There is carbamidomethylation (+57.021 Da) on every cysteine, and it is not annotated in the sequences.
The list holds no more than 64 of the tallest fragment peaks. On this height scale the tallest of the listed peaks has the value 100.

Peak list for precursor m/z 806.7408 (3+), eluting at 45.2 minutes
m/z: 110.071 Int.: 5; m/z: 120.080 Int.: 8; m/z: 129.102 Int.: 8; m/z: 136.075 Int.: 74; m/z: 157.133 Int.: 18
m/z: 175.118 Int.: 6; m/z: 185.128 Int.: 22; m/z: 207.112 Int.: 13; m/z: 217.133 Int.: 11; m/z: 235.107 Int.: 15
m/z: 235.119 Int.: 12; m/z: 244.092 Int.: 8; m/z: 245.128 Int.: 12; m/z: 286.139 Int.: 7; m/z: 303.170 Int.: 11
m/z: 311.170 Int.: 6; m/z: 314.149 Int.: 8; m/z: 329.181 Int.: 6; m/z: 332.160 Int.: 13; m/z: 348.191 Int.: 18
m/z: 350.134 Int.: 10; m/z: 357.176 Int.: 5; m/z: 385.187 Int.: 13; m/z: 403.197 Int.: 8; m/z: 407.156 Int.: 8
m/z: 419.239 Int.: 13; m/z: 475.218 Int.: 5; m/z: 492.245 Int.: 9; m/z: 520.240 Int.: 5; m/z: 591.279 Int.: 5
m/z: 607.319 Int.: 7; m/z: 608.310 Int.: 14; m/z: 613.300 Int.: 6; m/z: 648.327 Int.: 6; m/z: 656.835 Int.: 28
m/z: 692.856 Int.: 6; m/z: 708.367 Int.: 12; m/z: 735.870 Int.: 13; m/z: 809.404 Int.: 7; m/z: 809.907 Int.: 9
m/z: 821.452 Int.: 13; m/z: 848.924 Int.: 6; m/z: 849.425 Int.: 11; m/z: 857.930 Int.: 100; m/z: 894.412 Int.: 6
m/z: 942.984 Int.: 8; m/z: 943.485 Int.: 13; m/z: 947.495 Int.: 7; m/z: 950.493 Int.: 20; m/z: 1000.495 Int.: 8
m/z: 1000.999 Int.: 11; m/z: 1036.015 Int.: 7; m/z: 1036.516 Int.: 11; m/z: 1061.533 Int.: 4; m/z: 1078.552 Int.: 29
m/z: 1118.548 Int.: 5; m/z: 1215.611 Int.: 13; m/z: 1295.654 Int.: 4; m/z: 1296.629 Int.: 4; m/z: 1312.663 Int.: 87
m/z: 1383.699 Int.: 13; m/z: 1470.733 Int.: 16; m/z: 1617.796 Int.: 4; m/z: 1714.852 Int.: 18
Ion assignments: 857.930 y15^2+, 1312.663 y11, 136.075 imm. Y, 1078.552 y9, 656.835 y11^2+, 185.128 b2, 950.493 y8, 1714.852 y15, 157.133 a2, 348.191 b3, 1470.733 y13, 235.107 int. AY, 608.310 y10^2+, 821.452 y7, 943.485 y17^2+ isotope, 332.160 int. PFS, 419.239 y3, 1383.699 y12, 207.112 int. AY-28, 735.870 y13^2+, 1215.611 y10, 235.119 int. PH, 245.128 int. PF, 708.367 y6, 1000.999 b19^2+ isotope, 849.425 y15-17^2+, 1036.516 y19^2+ isotope, 217.133 int. PF-28, 350.134 int. YAD, 809.907 y14^2+ isotope, 244.092 int. ADG, 942.984 y17^2+, 403.197 int. PFSA, 1000.495 b19^2+, 120.080 imm. F, 407.156 int. YADG, 314.149 int. PFS-18, 1036.015 y19^2+, 809.404 y14^2+, 286.139 int. DGL, 607.319 y5, 175.118 y1, 648.327 y11-17^2+, 848.924 y15-18^2+, 591.279 b6, 357.176 int. ADGL, 110.071 imm. H, 1617.796 y14, 1061.533 y9-17
Plausible peptides: {"LAYADGLPFSAPHQELTSTPFR": 0.99}
Modifications: none
Molecular formula: C111H164N28O33
Theoretical neutral mass: 2417.2016 Da
Explained intensity: 88%
Measured neutral mass: 2417.201 Da
Stretches of unproven order: L1-A2, A4-D5, S18-T19, P20-F21

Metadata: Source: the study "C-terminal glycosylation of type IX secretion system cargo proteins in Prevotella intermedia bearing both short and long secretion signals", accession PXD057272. Taxonomy: Prevotella intermedia ATCC 25611 = DSM 20706. Sample details: strain: ATCC 25611; medium: brain-heart infusion and tryptic soy broth with hemin, vitamin K and cysteine; time: 24 h growth. The protein sample was treated with trypsin for digestion. The instrument in this experiment was Orbitrap Fusion Lumos.